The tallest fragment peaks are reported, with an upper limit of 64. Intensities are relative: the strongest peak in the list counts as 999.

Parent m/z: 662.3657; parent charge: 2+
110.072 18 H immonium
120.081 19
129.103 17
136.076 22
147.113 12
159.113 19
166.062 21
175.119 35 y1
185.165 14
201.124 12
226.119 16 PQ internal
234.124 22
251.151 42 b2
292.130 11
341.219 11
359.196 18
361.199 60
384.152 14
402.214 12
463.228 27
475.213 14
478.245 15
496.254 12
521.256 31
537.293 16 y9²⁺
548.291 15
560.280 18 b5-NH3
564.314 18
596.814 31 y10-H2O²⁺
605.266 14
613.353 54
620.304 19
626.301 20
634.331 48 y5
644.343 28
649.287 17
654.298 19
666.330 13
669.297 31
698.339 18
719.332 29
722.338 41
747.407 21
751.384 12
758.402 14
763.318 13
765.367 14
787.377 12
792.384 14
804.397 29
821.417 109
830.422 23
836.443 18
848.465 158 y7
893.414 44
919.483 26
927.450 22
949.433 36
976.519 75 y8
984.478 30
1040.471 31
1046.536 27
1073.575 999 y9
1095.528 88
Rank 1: IHPQTIIAGW(+31.99)R, 50%

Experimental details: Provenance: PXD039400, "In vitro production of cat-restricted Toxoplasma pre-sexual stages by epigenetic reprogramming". Species in the dataset: Homo sapiens and Toxoplasma gondii RH. Digestion of the proteins employed trypsin. The data come from Q Exactive HF.